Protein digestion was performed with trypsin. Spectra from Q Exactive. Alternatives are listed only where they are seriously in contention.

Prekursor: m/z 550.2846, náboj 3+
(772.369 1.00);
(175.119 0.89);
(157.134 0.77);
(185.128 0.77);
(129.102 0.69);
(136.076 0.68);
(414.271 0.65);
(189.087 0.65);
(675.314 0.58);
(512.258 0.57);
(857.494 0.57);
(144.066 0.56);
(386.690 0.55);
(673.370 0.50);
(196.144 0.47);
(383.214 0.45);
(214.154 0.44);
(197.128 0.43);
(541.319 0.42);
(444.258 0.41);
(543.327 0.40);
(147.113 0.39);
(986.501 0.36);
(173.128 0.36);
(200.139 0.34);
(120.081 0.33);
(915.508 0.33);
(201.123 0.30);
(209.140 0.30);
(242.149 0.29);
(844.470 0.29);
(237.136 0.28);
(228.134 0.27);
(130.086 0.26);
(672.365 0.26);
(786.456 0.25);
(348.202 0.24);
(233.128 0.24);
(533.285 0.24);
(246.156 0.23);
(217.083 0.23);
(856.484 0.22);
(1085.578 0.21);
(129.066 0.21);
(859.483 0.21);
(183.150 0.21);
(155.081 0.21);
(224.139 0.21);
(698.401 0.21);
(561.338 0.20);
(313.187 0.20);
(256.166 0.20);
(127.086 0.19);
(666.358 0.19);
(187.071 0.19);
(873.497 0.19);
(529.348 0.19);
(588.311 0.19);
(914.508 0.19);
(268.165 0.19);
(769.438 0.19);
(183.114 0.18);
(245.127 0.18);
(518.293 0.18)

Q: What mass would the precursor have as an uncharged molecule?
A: Mass (neutral) 1647.832 Da, computed as (m/z − 1.00728) × 3.

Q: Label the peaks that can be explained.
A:
175.119 y1
246.156 y2
383.214 y3
512.258 y4
675.314 y5
772.369 y6
386.690 y6 2+
986.501 y8
1085.578 y9
217.083 b2
189.087 a2
348.202 int PLH
136.076 imm(Y)

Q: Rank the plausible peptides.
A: DTPLHVTLPYEHAR, 0.99
Likely also present: QLAIEVPTAR, charge 2, m/z 549.32; its peaks: b2 242.149, b3 313.187, y4 444.258, y5 543.327, y6 672.365, y8 856.484